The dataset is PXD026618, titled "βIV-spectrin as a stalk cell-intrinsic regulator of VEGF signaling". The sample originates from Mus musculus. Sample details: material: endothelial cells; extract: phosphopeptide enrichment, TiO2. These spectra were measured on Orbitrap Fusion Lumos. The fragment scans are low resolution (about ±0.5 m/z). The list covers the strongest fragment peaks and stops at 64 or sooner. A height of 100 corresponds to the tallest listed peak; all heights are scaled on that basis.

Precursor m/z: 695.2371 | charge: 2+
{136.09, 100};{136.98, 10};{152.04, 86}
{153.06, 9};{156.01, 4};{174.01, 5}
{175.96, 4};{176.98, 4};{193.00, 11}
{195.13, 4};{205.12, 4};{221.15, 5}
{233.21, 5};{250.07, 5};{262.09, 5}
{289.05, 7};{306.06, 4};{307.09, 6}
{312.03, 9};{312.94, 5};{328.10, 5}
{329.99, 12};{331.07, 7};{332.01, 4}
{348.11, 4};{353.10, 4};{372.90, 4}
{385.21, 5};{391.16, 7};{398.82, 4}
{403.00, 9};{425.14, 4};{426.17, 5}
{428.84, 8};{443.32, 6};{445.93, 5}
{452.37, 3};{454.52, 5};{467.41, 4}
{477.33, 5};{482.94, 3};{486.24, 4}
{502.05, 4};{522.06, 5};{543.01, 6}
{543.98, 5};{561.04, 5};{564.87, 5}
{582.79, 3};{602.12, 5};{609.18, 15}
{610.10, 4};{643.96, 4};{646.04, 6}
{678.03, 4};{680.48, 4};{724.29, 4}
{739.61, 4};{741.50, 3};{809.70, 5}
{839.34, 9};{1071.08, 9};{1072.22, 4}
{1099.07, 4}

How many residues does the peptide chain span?
11 residues long.

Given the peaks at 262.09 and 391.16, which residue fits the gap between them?
The residue matching the gap of 129.07 is glutamate (E), residue mass 129.04.

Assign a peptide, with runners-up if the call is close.
GYS[Phospho]YDDSMESR - high

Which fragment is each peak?
136.09,immonium Y
609.18,y5
193.00,a2
839.34,y7
391.16,y3
522.06,y4
262.09,y2
221.15,b2
610.10,y5 isotope
724.29,y6

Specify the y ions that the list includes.
y2, y3, y4, y5, y6 and y7.

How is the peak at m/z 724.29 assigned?
m/z 724.29 is due to y6, that is, the last 6 residues (DSMESR), charge 1+.

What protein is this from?
Pre-mRNA-splicing factor CWC22 homolog (Cwc22, Q8C5N3), residues 58 to 68.

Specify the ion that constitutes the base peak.
m/z 136.09 = immonium Y; the immonium ion of tyrosine.